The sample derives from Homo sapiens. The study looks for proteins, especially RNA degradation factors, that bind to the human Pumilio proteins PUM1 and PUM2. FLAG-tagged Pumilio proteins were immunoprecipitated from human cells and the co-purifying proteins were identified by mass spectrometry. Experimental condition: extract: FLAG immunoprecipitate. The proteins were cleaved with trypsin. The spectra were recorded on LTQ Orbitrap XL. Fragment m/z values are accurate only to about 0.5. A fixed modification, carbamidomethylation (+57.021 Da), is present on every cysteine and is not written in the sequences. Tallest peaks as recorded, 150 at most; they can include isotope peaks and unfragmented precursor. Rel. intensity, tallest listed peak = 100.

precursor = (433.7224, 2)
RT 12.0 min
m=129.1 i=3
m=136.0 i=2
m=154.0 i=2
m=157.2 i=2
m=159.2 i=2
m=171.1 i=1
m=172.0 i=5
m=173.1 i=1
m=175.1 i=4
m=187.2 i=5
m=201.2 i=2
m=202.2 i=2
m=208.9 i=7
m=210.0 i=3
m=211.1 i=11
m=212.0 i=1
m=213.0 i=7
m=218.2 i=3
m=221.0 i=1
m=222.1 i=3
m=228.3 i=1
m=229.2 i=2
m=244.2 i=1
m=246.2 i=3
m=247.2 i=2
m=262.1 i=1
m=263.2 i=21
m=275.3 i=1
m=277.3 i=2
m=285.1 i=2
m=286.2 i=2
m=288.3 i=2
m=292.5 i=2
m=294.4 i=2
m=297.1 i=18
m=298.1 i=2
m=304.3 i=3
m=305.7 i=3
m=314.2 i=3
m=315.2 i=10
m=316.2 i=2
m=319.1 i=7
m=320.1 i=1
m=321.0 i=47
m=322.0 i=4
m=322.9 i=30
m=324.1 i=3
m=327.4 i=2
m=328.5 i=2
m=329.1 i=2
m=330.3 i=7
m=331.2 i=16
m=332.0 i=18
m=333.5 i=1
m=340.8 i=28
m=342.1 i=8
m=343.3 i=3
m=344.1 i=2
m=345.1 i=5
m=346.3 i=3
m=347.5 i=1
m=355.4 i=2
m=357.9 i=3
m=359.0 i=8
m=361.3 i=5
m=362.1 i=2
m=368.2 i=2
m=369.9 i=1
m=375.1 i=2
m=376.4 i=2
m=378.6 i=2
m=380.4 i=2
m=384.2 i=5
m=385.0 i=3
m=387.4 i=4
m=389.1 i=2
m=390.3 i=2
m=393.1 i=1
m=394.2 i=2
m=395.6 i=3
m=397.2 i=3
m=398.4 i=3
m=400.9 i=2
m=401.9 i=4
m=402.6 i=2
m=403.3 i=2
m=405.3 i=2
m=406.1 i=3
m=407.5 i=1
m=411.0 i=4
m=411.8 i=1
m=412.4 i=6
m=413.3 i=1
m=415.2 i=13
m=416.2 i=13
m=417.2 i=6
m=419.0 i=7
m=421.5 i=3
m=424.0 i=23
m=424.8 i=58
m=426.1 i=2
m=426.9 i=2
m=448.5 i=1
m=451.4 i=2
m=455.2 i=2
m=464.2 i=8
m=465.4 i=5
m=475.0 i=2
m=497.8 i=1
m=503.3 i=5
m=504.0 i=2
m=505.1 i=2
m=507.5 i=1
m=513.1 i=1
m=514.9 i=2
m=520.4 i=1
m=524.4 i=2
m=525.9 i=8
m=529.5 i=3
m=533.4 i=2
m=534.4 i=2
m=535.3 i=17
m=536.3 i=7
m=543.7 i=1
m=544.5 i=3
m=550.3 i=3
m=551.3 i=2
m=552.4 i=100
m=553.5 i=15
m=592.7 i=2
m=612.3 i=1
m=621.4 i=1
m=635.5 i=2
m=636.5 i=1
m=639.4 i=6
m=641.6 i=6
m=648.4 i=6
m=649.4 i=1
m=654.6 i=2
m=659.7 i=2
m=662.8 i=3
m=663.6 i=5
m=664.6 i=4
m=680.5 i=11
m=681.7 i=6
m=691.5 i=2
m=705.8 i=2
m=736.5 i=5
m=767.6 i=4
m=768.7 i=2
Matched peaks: 552.4 (y_6), 680.5 (y_7 +Q), 340.8 (y_7++), 187.2 (b_2 +GE), 315.2 (b_3 +Q), 535.3 (y_6-NH3), 297.1 (b_3-H2O), 424.8 (precursor-H2O++), 536.3 (y_6-NH3 M+1), 553.5 (y_6 M+1)
Call: GEQGGPPPK, low, 50%; or SVKETM[+15.9949]R, very low, 20%
The evidence is split between these peptides.